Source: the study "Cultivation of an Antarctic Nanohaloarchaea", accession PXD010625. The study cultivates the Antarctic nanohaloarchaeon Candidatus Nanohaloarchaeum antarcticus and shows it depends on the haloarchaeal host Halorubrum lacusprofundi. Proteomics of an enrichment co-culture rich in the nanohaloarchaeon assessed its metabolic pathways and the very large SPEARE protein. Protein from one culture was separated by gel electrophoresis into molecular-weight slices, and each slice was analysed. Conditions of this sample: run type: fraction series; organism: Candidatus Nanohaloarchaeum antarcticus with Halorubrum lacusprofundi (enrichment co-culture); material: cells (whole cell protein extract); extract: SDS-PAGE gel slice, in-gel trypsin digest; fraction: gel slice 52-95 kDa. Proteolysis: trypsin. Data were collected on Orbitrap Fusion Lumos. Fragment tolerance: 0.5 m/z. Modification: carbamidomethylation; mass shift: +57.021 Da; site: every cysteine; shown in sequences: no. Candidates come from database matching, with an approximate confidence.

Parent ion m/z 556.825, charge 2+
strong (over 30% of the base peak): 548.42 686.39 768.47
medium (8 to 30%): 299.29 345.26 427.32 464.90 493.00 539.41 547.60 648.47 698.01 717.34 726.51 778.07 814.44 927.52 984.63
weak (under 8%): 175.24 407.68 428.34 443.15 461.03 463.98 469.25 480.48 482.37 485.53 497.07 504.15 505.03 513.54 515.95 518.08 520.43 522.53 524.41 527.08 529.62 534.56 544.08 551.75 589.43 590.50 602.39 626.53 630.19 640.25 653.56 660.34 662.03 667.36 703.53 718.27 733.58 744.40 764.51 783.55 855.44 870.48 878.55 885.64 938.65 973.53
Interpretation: KGLKPEDIGR - 0.99
Formula: C48H85N15O15
Calculated mass: 1111.6350 Da
Share of listed intensity explained: 49%
Backbone bonds with an ion: 8 of 9
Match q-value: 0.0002
Stretches of unproven order: I8-G9
Ion assignments:
y1: 175.24
b3: 299.29
y3: 345.26
b4: 427.32
b4+i: 428.34
y9^2: 493.00
b5: 524.41
b6: 653.56
y6: 686.39
b7: 768.47
y7: 814.44
y8: 927.52
b9: 938.65
y9: 984.63